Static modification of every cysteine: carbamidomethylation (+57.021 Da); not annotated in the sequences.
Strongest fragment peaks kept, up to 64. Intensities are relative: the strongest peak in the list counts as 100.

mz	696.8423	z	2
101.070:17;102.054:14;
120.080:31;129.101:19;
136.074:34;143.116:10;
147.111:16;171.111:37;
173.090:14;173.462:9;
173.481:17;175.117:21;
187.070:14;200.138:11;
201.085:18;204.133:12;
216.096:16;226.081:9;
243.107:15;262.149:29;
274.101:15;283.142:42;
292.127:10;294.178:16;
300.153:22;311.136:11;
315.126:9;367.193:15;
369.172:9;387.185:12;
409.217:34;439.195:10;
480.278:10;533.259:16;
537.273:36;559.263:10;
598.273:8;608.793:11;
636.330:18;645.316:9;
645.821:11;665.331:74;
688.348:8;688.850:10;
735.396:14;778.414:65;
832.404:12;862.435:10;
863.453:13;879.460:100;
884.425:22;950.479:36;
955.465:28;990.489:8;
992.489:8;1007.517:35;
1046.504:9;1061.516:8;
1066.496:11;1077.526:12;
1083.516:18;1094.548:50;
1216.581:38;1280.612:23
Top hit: AENQSQVDNIFK, good, 90%
Cleavages seen: 8 of 11
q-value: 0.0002
Precursor neutral mass: 1391.670 Da
Order not shown by the fragments: A1-E2, D8-I10
Peak annotations: y8 950.479 | F immonium 120.080 | y1-H2O 129.101 | b2 201.085 | y5 636.330 | Q immonium 101.070 | y1 147.111 | y2 294.178 | a2 173.090 | E immonium 102.054 | y6 735.396 | y7 863.453 | b3 315.126 | y9-NH3 1061.516
Probably co-isolated: LGESQTLQQFSR, charge 2, m/z 697.36; its peaks: b2 171.111 | y1 175.117 | y2 262.149 | b3 300.153 | b4 387.185 | y3 409.217 | y4 537.273 | y5 665.331 | y6 778.414 | y7 879.460 | y8 1007.517 | y9 1094.548 | y11 1280.612

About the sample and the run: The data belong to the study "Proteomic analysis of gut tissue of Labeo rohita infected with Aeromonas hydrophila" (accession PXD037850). Derived from Labeo rohita. Experimental condition: material: intestine tissue; treatment: vehicle (PBS injection); time: 48 hours post infection. Enzyme used for proteolysis: trypsin. MS instrument: Orbitrap Fusion | fragmentation: HCD.